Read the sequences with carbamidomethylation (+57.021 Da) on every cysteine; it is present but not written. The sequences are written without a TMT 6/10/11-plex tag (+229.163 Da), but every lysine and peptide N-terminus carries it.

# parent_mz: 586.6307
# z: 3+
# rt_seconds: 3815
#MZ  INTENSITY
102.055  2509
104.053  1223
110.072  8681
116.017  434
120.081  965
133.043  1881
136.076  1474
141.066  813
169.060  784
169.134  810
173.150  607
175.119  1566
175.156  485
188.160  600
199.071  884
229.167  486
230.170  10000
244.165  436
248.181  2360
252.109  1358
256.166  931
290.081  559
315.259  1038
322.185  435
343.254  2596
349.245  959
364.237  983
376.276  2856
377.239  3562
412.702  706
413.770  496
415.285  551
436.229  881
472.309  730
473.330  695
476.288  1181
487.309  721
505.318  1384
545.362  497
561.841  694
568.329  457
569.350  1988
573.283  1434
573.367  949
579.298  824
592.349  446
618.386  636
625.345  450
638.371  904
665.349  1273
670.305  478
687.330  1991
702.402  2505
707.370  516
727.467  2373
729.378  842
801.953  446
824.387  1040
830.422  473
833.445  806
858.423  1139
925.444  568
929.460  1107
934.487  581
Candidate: FPVEMTHNHNFR
ID confidence: 0.99
Modifications: only the fixed ones
Elemental formula: C76[13C]4H117N22[15N]O20S
Monoisotopic mass: 1756.8670 Da
Bond coverage: 10 of 11
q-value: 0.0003
Taxon: Felis catus
Neutral mass: 1756.870 Da
Order not shown by the fragments: P2-V3
Peak identities: imm E at 102.055; imm M at 104.053; imm H at 110.072; imm F at 120.081; y1 at 175.119; cleaved tag at 230.170; y2 at 322.185; a1 at 349.245; b1 at 377.239; y6 2+ at 412.702; y3 at 436.229; a3 at 545.362; y4 at 573.283; b3 at 573.367; y5-NH3 at 670.305; y5 at 687.330; b4 at 702.402; y6 at 824.387; b5 at 833.445; y7 at 925.444; b6 at 934.487

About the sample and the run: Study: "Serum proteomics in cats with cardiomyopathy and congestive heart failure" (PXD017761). The biological source of the sample is Felis catus. Recorded for this sample: material: serum. Proteins were subjected to digestion with trypsin. The experiment used Q Exactive as its mass spectrometer.